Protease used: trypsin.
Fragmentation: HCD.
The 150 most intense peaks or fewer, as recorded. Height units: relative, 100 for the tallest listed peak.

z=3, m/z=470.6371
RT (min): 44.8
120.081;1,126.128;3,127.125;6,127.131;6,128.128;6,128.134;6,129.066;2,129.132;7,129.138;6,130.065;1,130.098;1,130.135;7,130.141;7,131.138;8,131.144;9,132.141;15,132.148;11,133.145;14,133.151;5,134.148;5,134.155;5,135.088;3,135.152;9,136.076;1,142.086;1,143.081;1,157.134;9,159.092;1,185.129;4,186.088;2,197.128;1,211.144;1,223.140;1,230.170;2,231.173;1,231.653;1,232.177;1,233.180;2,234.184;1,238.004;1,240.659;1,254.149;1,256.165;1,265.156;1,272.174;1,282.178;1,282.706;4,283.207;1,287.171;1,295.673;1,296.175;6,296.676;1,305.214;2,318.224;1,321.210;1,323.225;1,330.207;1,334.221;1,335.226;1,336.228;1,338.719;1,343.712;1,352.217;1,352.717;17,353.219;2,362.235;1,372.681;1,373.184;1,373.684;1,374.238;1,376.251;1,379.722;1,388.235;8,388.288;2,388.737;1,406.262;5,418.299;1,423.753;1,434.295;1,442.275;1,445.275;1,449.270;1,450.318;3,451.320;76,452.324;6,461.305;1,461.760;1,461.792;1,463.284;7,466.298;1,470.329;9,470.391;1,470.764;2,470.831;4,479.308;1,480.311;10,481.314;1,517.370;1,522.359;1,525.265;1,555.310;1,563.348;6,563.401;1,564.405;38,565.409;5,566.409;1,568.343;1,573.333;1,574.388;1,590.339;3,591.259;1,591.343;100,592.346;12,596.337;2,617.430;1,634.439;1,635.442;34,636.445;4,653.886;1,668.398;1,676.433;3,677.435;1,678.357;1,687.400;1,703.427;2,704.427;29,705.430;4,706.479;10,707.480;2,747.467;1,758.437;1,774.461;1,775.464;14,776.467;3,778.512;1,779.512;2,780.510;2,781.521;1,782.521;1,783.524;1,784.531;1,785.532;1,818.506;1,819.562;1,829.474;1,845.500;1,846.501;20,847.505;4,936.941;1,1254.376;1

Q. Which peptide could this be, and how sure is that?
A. (+304.21)-TGQLAAIK(+304.21)
Conf.: high

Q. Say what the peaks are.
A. reporter at 126.128; reporter at 127.125; reporter at 127.131; reporter at 128.128; reporter at 128.134; reporter at 129.132; reporter at 129.138; reporter at 130.135; reporter at 130.141; reporter at 131.138; reporter at 131.144; reporter at 132.141; reporter at 132.148; reporter at 133.145; reporter at 133.151; reporter at 134.148; reporter at 134.155; reporter at 135.152; int(AA) at 143.081; int(LA-CO) at 157.134; int(LA) at 185.129; int(GQ) at 186.088; int(LAA) at 256.165; y2^2 at 282.706; y2^2 isotope at 283.207; whole tag at 305.214; y3^2 at 318.224; b1 at 406.262; y1-NH3 at 434.295; b2-H2O at 445.275; y1 at 451.320; y1 isotope at 452.324; b2 at 463.284; a3 at 563.348; y2 at 564.405; y2 isotope at 565.409; y2 2nd isotope at 566.409; b3-H2O at 573.333; b3 at 591.343; b3 isotope at 592.346; y3-H2O at 617.430; y3 at 635.442; y3 isotope at 636.445; a4 at 676.433; a4 isotope at 677.435; b4-NH3 at 687.400; b4 at 704.427; b4 isotope at 705.430; y4 at 706.479; y4 isotope at 707.480; a5 at 747.467; b5-NH3 at 758.437; b5 at 775.464; b5 isotope at 776.467; a6 at 818.506; y5 at 819.562; b6-NH3 at 829.474; b6 at 846.501; b6 isotope at 847.505

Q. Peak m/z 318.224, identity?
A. Peak at m/z 318.224, assigned y3^2: the last 3 residues (AIK), charge 2+.

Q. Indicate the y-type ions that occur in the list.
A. y1, y2, y3, y4 and y5.

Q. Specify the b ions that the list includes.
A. b1, b2, b3, b4, b5 and b6.